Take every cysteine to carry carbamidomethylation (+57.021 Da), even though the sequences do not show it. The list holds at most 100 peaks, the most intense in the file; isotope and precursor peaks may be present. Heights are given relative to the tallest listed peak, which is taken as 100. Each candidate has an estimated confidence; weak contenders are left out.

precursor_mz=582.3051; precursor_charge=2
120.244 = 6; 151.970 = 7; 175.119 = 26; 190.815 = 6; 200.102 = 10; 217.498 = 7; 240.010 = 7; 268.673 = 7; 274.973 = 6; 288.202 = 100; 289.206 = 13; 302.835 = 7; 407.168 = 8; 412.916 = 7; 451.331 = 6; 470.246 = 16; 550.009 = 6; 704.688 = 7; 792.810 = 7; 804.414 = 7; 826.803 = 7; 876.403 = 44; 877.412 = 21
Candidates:
* AQNRPHGDIR - 90%
Matched intensity: 71% | Backbone bonds with an ion: 4 of 9 | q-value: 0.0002 | Species: Proteus mirabilis | Measured neutral mass: 1162.596 Da | Order taken from the database: A1-Q2, N3-R4, P5-D8
Explained peaks: y1 at 175.119; y2 at 288.202; b2 at 200.102; b4 at 470.246; b8 at 876.403; internal PHGD at 407.168; y2 M+1 at 289.206; b8 M+1 at 877.412

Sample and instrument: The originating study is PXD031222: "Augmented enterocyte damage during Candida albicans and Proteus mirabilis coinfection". Species listed for the study: Candida albicans and Proteus mirabilis HI4320. Recorded for this sample: strain: HI4320; medium: KBM cell culture medium; treatment: none (unconditioned medium); time: 5 h. The protease used was trypsin. Instrument: Q Exactive HF.